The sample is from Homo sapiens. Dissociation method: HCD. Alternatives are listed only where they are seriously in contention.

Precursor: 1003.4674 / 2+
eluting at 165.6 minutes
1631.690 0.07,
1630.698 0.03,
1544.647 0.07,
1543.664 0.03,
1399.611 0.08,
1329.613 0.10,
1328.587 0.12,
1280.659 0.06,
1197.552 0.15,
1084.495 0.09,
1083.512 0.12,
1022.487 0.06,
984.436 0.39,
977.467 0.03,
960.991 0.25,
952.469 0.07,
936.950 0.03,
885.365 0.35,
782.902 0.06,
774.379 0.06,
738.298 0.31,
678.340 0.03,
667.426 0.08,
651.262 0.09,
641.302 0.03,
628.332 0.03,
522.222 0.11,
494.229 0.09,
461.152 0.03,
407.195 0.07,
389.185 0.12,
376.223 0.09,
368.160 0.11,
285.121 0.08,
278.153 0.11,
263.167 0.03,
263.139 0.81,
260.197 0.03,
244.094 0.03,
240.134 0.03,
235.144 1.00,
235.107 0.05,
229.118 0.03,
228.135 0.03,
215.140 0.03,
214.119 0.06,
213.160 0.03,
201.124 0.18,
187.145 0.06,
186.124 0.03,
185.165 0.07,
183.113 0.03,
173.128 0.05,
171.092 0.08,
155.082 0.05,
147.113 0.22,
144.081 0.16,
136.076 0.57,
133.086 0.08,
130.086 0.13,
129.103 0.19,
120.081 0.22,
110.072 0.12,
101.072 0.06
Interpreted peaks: y1 = 147.113; y2 = 278.153; y3 = 407.195; y4 = 522.222; y5 = 651.262; y6 = 738.298; y7 = 885.365; y8 = 984.436; y9 = 1083.512; y10 = 1197.552; y11 = 1328.587; y12 = 1399.611; y14 = 1543.664; y15 = 1630.698; b2 = 263.139; b3 = 376.223; b7 = 678.340; b10 = 1022.487; y1-H2O = 129.103; y1-NH3 = 130.086; y3-H2O = 389.185; a2 = 235.144; internal LS-CO = 173.128; internal LS-H2O = 183.113; internal VL-CO = 185.165; internal NV-CO = 186.124; internal LS = 201.124; internal VL = 213.160; internal NV = 214.119; internal FS = 235.107; internal SEDE = 461.152; imm. F = 120.081; imm. Y = 136.076
Candidate: YVLSGSAMNVVFSEDEMK [99%]
Mods: none
Calculated monoisotopic mass: 2004.9173 Da
Error: +1.5 ppm
Bond coverage: 15 of 17
Protein's organism: Homo sapiens
Order not shown by the fragments: Y1-V2, G5-S6